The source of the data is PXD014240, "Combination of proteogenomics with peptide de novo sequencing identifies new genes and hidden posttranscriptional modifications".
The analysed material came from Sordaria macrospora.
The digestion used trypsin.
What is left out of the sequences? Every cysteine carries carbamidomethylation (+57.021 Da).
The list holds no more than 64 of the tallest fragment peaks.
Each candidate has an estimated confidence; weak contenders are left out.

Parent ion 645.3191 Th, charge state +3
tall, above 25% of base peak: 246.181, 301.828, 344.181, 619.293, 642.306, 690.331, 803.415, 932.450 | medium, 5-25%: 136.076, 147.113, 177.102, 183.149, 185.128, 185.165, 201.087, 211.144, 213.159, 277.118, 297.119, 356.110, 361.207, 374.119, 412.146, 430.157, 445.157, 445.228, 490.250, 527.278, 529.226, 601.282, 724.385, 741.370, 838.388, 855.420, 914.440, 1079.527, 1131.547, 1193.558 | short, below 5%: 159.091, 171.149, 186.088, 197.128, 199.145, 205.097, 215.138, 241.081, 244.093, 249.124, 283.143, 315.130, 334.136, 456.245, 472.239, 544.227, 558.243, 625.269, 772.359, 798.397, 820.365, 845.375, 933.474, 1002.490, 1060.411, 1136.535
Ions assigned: 147.113 -> y1; 177.102 -> GF-CO internal; 185.128 -> LA internal; 185.165 -> a2; 186.088 -> NA internal; 201.087 -> AE internal; 205.097 -> GF internal; 213.159 -> b2; 244.093 -> EN internal; 246.181 -> y2; 249.124 -> FE-CO internal; 277.118 -> FE internal; 297.119 -> ENA-H2O internal; 315.130 -> ENA internal; 344.181 -> y3-NH3; 356.110 -> EED-H2O internal; 361.207 -> y3; 374.119 -> EED internal; 430.157 -> ENAD internal; 445.157 -> AEED internal; 456.245 -> b4; 472.239 -> y4-H2O; 490.250 -> y4; 527.278 -> b5; 601.282 -> y5-H2O; 619.293 -> y5; 642.306 -> b6; 690.331 -> y6; 741.370 -> b7; 798.397 -> b8; 803.415 -> y7; 838.388 -> b9-NH3; 855.420 -> b9; 914.440 -> y8-H2O; 932.450 -> y8; 1002.490 -> b10; 1079.527 -> y9; 1136.535 -> y10; 1193.558 -> y11
Peptide matches: {"LVENADVGGFELAEEDVK": "99%"}
Modified residues: none | Formula: C84H132N20O32 | Share of listed intensity explained: 79% | Backbone bonds with an ion: 15 of 17 | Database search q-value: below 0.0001 | Protein: NADP-dependent oxidoreductase domain-containing protein (SMACR_03933, A0A8S9A1G3) | Residues whose order the peaks leave open: L1-V2, E3-N4